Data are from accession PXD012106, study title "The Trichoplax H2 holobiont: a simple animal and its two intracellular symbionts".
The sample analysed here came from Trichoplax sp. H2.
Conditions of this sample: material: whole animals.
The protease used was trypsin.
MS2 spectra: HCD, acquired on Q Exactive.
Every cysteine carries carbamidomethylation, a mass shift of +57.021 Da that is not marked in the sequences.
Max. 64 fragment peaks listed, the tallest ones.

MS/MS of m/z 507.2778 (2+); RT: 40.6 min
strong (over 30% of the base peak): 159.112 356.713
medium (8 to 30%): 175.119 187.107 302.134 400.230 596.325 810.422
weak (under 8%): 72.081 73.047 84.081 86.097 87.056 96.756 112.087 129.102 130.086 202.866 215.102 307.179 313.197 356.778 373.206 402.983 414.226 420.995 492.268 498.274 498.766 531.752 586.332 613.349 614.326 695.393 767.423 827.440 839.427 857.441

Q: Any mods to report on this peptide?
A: Modifications to report: none.

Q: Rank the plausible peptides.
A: SVDVGRPQR
Match confidence: near certain

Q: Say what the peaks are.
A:
Imm-V	72.081
Imm-R-NH3	112.087
a2	159.112
y1	175.119
b2	187.107
int. VD	215.102
b3	302.134
y5++	307.179
int. VGR	313.197
y6++	356.713
y3	400.230
y7++	414.226
precursor-H2O++	498.274
precursor-NH3++	498.766
a6	586.332
y5	613.349
b6	614.326
y6-NH3	695.393
y7-NH3	810.422
y7	827.440
b8	839.427

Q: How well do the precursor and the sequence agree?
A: The expected m/z is 507.2780, making the error -0.3 ppm.